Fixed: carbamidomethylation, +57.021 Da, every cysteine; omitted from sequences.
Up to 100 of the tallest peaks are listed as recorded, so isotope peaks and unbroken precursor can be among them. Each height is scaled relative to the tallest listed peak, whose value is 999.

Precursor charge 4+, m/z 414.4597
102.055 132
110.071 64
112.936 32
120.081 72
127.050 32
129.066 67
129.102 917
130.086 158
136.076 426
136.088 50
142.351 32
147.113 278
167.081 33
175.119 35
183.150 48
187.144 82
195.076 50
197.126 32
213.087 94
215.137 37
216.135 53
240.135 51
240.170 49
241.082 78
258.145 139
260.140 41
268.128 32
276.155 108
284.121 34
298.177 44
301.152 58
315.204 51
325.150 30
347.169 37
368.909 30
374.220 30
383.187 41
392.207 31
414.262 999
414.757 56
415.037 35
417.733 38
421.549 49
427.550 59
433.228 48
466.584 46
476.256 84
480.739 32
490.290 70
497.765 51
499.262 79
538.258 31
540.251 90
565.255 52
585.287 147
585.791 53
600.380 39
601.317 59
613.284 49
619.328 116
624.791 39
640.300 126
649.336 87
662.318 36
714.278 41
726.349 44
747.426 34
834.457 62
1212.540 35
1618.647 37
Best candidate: EEVKGDYSKETIEK
How sure: confident, 99%
Formula: C71H115N17O28; Precursor mass error: -0.0 ppm; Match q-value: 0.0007; Source protein: Citrate synthase, mitochondrial (CIT1, P00890); Location: 328-341; Precursor neutral mass: 1653.810 Da; Residues whose order the peaks leave open: E1-V3, G5-D6, T11-I12
Peak annotations: a1 = 102.055; y1-H2O = 129.102; y1-NH3 = 130.086; imm(Y) = 136.076; y1 = 147.113; internal TI-CO = 187.144; internal TI = 215.137; internal SK = 216.135; b2-H2O = 241.082; y2-H2O = 258.145; y2 = 276.155; internal KGD = 301.152; y6++ = 374.220; y7++ = 417.733; y11+++ = 433.228; y4 = 490.290; y8++ = 499.262; y10++ = 585.287; y10++ M+1 = 585.791; y5-H2O = 601.317; y5 = 619.328; b11-H2O++ = 624.791; b6-H2O = 640.300; y11++ = 649.336; y6 = 747.426; y7 = 834.457

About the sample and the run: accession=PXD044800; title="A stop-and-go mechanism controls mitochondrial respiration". The specimen is from Saccharomyces cerevisiae. The sample: material: mitochondria. The protease used was trypsin. The spectra were recorded on Orbitrap Exploris 480.